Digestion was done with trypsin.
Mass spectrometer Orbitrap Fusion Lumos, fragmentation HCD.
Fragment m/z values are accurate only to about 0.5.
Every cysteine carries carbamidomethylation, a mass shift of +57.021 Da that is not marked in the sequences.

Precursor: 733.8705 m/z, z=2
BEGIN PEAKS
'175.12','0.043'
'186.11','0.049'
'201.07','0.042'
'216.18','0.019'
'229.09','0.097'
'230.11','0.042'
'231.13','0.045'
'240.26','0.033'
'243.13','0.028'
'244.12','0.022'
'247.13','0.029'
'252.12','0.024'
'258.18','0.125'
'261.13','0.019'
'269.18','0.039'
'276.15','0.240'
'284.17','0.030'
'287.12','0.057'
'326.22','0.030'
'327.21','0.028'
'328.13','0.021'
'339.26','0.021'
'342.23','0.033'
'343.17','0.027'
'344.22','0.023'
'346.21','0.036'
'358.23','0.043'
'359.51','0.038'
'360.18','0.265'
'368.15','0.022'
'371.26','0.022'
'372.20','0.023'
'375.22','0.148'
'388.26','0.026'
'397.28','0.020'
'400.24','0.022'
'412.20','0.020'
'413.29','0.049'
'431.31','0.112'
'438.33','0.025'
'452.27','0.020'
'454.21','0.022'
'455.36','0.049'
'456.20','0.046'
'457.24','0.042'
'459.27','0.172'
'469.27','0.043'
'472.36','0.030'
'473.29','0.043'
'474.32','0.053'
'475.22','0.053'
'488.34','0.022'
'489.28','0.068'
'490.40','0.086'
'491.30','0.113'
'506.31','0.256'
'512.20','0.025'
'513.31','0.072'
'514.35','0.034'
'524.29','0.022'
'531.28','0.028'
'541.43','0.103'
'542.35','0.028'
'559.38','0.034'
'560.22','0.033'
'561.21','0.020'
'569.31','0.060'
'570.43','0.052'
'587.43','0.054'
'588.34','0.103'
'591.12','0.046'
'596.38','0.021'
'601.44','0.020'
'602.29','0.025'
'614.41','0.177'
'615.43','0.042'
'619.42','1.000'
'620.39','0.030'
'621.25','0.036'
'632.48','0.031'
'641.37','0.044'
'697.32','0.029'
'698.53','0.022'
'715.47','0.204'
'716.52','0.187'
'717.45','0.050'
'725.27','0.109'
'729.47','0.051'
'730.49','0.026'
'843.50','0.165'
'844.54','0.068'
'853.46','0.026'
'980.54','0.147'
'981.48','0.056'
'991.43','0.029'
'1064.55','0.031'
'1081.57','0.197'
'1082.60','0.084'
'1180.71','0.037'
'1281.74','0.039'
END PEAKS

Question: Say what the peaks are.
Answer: y1 175.12, y4 513.31, y5 614.41, y6 729.47, y7 843.50, y8 980.54, y9 1081.57, y9++ 541.43, y10 1180.71, y11 1281.74, b2 186.11, b3 287.12, b8 853.46, y9-NH3 1064.55, b3-H2O 269.18, b4-H2O 368.15, b5-H2O 469.27, a4 358.23, a5 459.27, y5 iso1 615.43, y6 iso1 730.49, y7 iso1 844.54, y8 iso1 981.48, y9 iso1 1082.60

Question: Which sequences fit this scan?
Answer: GQTVTHNDTPQIR (confident)

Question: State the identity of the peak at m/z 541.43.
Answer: The peak at m/z 541.43 is assigned to y9++, which represents the last 9 residues (THNDTPQIR), charge 2+.

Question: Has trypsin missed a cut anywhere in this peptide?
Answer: Missed sites: 0.

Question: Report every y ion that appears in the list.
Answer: y1, y4, y5, y6, y7, y8, y9, y10 and y11.

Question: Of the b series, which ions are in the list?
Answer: b2, b3 and b8.